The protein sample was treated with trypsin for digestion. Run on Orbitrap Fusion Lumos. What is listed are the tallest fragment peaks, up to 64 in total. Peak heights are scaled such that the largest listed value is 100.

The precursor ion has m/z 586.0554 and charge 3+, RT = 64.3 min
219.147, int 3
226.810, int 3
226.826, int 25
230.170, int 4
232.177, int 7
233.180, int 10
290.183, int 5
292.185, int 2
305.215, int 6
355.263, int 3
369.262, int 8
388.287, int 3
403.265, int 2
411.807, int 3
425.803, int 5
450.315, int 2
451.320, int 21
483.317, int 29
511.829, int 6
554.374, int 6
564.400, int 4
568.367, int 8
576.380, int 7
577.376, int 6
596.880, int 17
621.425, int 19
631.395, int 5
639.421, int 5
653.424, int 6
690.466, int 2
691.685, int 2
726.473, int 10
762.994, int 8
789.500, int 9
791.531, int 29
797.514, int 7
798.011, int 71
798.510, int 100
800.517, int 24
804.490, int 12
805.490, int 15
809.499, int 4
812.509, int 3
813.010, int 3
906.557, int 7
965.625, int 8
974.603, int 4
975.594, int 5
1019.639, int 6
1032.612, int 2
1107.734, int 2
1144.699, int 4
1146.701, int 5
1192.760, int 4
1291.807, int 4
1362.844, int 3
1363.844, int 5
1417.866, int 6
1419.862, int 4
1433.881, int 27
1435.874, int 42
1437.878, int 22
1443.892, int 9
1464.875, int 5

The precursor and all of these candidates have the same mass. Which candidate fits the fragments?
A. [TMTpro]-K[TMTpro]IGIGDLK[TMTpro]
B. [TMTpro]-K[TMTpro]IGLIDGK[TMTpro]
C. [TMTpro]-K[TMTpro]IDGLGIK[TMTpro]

C
Matched b and y ions by option: 9 for A, 6 for B and 15 for C.

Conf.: 99%
Explained peaks: 305.22: cleaved tag, 369.26: b1++, 425.80: b2++, 451.32: y1+, 483.32: b3++, 511.83: b4++, 564.40: y2+, 568.37: b5++, 596.88: b6++, 621.43: y3+, 653.42: b7++, 791.53: y5+, 906.56: y6+, 965.63: b3+, 1019.64: y7+, 1192.76: b6+